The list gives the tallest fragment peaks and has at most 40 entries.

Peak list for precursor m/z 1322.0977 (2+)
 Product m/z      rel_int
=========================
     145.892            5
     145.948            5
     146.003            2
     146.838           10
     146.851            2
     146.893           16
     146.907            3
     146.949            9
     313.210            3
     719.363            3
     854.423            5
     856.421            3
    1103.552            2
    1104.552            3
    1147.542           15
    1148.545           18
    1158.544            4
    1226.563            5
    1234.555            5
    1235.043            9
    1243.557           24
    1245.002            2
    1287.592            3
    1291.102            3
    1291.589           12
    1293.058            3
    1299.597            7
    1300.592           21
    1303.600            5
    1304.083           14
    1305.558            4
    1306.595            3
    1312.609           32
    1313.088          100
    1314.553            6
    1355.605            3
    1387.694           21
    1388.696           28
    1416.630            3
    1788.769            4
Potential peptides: not identified
Neutral mass: 2642.181 Da
Several fragments fit a peptide of similar m/z: RRPGGGSGEGWEEESTNHPYHFR [z=2] - b(2) at 313.210 | y(5) at 719.363 | b(9) at 854.423 | y(6) at 856.421 | y(9) at 1158.544 | b(12) at 1226.563 | y(10) at 1287.592 | b(13) at 1355.605 | y(11) at 1416.630 | y(14) at 1788.769

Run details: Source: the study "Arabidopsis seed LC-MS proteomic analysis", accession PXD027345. Taxonomy: Arabidopsis thaliana. Sample conditions: strain: Columbia-0; material: germinating seeds; genotype: wild type; extract: total protein, chloroform/methanol precipitation, tryptic digest. Proteolysis: trypsin. How were the spectra acquired? On Q Exactive HF, using HCD.